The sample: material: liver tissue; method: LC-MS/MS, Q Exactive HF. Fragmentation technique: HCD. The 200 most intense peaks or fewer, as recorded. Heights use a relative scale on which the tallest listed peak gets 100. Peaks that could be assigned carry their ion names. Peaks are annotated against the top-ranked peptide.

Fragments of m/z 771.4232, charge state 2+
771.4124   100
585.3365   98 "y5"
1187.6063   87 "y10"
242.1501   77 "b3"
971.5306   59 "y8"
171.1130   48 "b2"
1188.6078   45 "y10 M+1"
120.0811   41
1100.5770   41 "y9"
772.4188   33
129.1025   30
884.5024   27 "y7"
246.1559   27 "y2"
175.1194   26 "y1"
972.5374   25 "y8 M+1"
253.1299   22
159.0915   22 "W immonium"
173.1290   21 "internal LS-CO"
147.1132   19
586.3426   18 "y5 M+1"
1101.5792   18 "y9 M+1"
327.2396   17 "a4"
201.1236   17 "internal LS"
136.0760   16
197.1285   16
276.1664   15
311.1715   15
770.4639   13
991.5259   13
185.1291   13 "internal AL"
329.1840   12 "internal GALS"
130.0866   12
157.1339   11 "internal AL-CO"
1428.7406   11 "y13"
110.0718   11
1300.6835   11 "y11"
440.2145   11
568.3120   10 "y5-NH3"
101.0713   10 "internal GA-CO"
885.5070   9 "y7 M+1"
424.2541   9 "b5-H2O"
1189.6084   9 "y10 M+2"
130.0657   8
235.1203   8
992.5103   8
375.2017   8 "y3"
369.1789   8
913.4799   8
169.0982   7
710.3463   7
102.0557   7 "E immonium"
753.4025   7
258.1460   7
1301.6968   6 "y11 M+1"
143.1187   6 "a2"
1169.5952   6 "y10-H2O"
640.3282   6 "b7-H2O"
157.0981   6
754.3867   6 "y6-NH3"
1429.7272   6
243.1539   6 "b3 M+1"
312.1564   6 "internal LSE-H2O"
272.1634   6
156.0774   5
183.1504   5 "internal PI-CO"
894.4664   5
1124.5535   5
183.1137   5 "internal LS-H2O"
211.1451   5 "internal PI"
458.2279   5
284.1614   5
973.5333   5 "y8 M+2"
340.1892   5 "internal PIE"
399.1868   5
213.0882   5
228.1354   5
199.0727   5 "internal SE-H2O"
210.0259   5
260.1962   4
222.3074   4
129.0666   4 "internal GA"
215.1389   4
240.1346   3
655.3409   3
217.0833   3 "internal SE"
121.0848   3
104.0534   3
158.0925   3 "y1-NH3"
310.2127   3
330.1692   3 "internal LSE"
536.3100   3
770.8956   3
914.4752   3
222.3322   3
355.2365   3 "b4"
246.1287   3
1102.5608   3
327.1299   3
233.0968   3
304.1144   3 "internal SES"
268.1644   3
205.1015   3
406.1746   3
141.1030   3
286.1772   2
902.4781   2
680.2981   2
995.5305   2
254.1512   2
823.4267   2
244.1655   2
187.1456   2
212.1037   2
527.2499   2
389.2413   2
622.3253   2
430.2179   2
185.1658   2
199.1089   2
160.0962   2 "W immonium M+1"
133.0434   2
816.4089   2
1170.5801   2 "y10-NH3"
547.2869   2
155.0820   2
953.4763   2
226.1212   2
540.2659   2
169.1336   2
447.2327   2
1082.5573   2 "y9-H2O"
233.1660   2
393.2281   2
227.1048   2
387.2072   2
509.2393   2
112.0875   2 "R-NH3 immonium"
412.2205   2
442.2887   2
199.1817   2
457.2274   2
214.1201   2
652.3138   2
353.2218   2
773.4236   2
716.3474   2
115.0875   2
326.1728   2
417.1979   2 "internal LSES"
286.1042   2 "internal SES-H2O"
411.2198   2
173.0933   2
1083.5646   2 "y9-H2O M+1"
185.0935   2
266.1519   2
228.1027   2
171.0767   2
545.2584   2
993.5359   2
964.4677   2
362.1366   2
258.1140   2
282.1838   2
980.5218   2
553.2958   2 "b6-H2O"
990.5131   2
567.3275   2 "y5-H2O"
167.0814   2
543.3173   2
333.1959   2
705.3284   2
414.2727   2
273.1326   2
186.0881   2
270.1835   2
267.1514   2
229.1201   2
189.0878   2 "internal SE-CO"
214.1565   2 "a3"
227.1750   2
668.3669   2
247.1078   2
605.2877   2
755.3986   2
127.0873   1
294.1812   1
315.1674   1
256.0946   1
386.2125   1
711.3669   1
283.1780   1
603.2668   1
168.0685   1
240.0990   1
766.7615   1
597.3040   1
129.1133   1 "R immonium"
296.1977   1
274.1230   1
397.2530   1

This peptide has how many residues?
The peptide is 14 residues long.

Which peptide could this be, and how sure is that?
IGALSESLWPIEAR (99%)

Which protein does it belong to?
Beta-ureidopropionase (UPB1, Q9UBR1), residues 260 to 273.